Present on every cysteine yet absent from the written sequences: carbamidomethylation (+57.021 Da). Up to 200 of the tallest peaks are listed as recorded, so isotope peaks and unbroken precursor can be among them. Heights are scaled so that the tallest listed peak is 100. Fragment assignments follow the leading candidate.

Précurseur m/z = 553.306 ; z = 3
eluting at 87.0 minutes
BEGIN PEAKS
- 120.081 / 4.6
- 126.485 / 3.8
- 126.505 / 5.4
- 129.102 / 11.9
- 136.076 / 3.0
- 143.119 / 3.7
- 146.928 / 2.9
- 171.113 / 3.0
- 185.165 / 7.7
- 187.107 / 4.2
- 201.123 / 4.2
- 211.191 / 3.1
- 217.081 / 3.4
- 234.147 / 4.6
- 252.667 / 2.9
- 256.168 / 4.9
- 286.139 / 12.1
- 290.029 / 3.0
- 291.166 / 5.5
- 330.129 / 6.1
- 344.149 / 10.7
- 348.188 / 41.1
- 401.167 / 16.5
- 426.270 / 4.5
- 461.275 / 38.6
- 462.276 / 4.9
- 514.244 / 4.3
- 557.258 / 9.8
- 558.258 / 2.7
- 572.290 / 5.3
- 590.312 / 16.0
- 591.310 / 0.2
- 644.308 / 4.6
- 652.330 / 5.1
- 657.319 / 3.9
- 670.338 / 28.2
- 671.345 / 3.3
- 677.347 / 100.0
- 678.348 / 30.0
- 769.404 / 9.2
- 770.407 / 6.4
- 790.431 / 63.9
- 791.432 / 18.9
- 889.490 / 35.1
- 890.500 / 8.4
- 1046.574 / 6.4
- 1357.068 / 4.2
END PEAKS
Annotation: 234.147 (y2+), 291.166 (y3+), 348.188 (y4+), 461.275 (y5+), 590.312 (y6+), 677.347 (y7+), 790.431 (y8+), 889.490 (y9+), 344.149 (b3+), 514.244 (b5+), 670.338 (b7+), 769.404 (b8+), 129.102 (y1-H2O+), 652.330 (b7-H2O+), 201.123 (a2+), 143.119 (internal VA-CO), 171.113 (internal VA), 217.081 (internal SE), 256.168 (internal VGV), 286.139 (internal DVA), 330.129 (internal DDV), 401.167 (internal DDVA), 462.276 (y5+ iso1), 591.310 (y6+ iso1), 671.345 (b7+ iso1), 678.348 (y7+ iso1), 770.407 (b8+ iso1), 791.432 (y8+ iso1), 890.500 (y9+ iso1)
Rank 1: IDDVAVGVVLSELGGSK
ID confidence: almost certain
Not ruled out: none
PTMs: none
Formula: C72H124N18O26
Theoretical neutral mass: 1656.8934 Da
Share of listed intensity explained: 86%
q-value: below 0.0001
From protein: acetyl-CoA C-acyltransferase (SMACR_03278, A0A8S9A3N4)
Residues: 65-81
Residues the ladder does not order: I1-D3, V4-A5, V6-G7, S16-K17

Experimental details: Taxonomy: Sordaria macrospora. Sample details: strain: R19027 (wild type); genotype: wild type; genome: PRJNA391581; material: mycelium; time: 7 days; medium: BMM liquid medium; method: trypsin digestion, pH 8. Digestion protease: trypsin.